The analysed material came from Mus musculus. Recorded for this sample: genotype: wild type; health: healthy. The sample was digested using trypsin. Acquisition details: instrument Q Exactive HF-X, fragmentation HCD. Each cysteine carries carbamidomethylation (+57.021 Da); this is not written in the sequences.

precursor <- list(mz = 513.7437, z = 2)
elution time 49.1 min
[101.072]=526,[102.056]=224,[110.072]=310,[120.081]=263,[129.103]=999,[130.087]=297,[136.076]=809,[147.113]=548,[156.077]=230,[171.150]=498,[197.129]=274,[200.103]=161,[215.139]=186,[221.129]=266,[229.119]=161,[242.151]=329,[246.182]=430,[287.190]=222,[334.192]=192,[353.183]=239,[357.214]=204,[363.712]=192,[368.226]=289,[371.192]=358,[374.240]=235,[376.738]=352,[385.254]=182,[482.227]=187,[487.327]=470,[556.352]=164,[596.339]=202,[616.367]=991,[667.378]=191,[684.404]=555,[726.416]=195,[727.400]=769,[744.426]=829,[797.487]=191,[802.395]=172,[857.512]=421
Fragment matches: none made
Assignment: not identified
Observed mass: 1025.473 Da